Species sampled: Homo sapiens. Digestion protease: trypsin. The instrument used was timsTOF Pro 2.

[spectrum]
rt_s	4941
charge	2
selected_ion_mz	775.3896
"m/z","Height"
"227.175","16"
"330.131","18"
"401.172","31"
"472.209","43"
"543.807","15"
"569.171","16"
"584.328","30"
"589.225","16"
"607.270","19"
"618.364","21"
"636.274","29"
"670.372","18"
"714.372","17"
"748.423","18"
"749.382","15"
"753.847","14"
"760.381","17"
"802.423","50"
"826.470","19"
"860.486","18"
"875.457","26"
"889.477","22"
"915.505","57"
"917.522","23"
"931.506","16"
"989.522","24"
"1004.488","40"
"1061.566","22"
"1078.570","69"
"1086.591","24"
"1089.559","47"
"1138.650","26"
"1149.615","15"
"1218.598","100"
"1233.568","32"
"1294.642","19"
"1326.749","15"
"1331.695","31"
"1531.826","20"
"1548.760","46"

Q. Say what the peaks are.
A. b3 = 330.131 | b4 = 401.172 | b5 = 472.209 | y6-H2O = 670.372 | y7 = 802.423 | y8 = 915.505 | y9-NH3 = 1061.566 | y9 = 1078.570 | b10 = 1089.559 | y10 = 1149.615 | b11 = 1218.598 | b12 = 1331.695

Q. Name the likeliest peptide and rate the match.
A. DVDAAYLNKVELEA
How sure: firm, 99%

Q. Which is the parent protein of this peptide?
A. Keratin, type II cytoskeletal 4 (KRT4, P19013), residues 247 to 260.